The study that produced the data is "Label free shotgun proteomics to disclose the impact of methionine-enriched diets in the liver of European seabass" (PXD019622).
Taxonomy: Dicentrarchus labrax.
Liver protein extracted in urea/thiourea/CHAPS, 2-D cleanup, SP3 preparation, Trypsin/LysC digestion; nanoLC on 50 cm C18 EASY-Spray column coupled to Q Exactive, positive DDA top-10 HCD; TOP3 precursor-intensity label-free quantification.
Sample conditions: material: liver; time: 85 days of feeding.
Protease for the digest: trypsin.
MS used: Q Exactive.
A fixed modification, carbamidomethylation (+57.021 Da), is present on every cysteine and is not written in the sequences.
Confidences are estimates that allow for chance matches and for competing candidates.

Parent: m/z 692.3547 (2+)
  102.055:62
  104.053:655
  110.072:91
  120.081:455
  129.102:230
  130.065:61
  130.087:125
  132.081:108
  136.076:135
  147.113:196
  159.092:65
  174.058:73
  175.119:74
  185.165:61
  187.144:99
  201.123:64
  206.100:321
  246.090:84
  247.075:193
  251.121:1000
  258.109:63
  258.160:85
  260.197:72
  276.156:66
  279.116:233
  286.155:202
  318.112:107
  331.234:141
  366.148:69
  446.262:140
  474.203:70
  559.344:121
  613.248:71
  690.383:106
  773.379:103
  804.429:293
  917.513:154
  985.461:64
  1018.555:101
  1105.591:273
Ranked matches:
#1 MFSTINMLDALK (almost certain, 99%)
Chemical formula: C61H102N14O18S2 | Monoisotopic mass: 1382.6938 Da | Backbone bonds with an ion: 10 of 11 | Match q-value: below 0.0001 | From protein: Phosphopantothenate--cysteine ligase (ppcs, A0A8C4DIH2) | Species: Dicentrarchus labrax | Measured neutral mass: 1382.695 Da | Residues whose order the peaks leave open: M1-F2
Fragment ions:
  102.055:62 unknown
  104.053:655 imm(M)
  110.072:91 unknown
  120.081:455 imm(F)
  129.102:230 y(1)-H2O
  130.065:61 unknown
  130.087:125 y(1)-NH3
  132.081:108 unknown
  136.076:135 unknown
  147.113:196 y(1)
  159.092:65 unknown
  174.058:73 unknown
  175.119:74 unknown
  185.165:61 unknown
  187.144:99 unknown
  201.123:64 unknown
  206.100:321 unknown
  246.090:84 internal NM
  247.075:193 unknown
  251.121:1000 a(2)
  258.109:63 unknown
  258.160:85 unknown
  260.197:72 y(2)
  276.156:66 unknown
  279.116:233 b(2)
  286.155:202 unknown
  318.112:107 unknown
  331.234:141 y(3)
  366.148:69 b(3)
  446.262:140 y(4)
  474.203:70 internal NMLD
  559.344:121 y(5)
  613.248:71 unknown
  690.383:106 y(6)
  773.379:103 unknown
  804.429:293 y(7)
  917.513:154 y(8)
  985.461:64 unknown
  1018.555:101 y(9)
  1105.591:273 y(10)